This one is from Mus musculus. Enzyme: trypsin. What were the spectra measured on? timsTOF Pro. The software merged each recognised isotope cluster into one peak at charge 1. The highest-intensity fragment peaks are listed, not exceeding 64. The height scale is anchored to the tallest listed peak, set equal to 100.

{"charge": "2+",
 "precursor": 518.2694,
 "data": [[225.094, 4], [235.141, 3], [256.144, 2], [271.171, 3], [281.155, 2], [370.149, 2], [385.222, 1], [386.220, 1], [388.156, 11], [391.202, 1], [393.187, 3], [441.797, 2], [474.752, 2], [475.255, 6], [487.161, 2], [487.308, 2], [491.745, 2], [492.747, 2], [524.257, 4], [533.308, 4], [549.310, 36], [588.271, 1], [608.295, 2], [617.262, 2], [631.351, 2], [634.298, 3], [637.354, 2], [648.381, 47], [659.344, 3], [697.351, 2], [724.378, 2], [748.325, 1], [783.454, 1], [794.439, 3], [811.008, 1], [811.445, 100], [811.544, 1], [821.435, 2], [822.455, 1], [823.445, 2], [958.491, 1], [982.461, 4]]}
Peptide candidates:
1) SHYVFNLR 0.98
PTMs: none
Formula: C48H70N14O12
Error: -5.3 ppm
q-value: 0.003
Measured neutral mass: 1034.524 Da
Order not shown by the fragments: L7-R8
Marked peaks:
549.310 y4
648.381 y5
811.445 y6
474.752 y7++
225.094 b2
388.156 b3
634.298 b5
748.325 b6
271.171 y2-NH3
385.222 y3-NH3
631.351 y5-NH3
370.149 b3-H2O